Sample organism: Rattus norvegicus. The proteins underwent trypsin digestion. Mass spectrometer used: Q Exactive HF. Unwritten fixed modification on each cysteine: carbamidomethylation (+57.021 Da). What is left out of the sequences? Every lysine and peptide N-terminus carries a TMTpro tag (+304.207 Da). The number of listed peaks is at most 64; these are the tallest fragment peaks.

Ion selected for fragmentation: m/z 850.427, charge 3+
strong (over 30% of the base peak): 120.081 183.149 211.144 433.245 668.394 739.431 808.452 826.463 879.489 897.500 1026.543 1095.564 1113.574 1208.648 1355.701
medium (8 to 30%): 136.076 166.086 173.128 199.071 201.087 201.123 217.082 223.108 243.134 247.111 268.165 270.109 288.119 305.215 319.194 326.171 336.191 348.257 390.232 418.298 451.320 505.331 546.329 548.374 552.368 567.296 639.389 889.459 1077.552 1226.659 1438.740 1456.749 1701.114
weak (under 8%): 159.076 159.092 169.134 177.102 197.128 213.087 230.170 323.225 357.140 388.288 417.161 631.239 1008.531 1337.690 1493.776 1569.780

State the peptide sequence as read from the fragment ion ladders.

With m/z 850.427 and charge 3+, the precursor has a neutral mass of 2548.259 Da.

y ions in order from the C-terminus, measured from water plus a proton (19.018):
y1 166.086: +147.068 = F
y2 223.108: +57.022 = G
y3 336.191: +113.083 = L/I
y4 433.245: +97.054 = P
y5 546.329: +113.084 = L/I
Step from the last y ion to MH+: 2002.94 = an unassigned stretch

b-ion series, N-terminus onward, starting at 1.007 (a proton):
b1 418.298: +417.291 = L/I with the terminal +304.21
b2 505.331: +87.033 = S
b3 668.394: +163.063 = Y
b4 739.431: +71.037 = A
b5 826.463: +87.032 = S
b6 897.500: +71.037 = A
b7 1026.543: +129.043 = E
b8 1113.574: +87.031 = S
b9 1226.659: +113.085 = L/I
b10 1355.701: +129.042 = E
b11 1456.749: +101.048 = T

Across the two ladders, b 1456.749 to the complement of y 546.329: 547.20 = an unassigned stretch

That gives LSYASAESLET[547.20]LPLGF; these steps do not settle the rest. L stands for leucine or isoleucine, which have the same mass.

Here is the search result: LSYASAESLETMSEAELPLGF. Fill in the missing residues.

MSEAE weighs 547.195, for the gap of 547.20.
Total: 2548.258 Da calculated, 2548.259 Da from the precursor.

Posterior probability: 99%
Interpreted peaks: 120.081 Imm-F | 136.076 Imm-Y | 159.076 internal-AS | 166.086 y1 | 173.128 internal-SL-CO | 183.149 internal-LP-CO | 199.071 internal-ES-H2O | 201.087 internal-AE | 201.123 internal-SL | 211.144 internal-LP | 217.082 internal-ES | 223.108 y2 | 243.134 internal-LE | 268.165 internal-PLG | 270.109 internal-SAE-H2O | 288.119 internal-SAE | 305.215 cleaved tag | 336.191 y3 | 417.161 internal-SEAE | 418.298 b1 | 433.245 y4 | 505.331 b2 | 546.329 y5 | 668.394 b3 | 739.431 b4 | 808.452 b5-H2O | 826.463 b5 | 879.489 b6-H2O | 897.500 b6 | 1008.531 b7-H2O | 1026.543 b7 | 1095.564 b8-H2O | 1113.574 b8 | 1208.648 b9-H2O | 1226.659 b9 | 1337.690 b10-H2O | 1355.701 b10 | 1438.740 b11-H2O | 1456.749 b11 | 1569.780 b12-H2O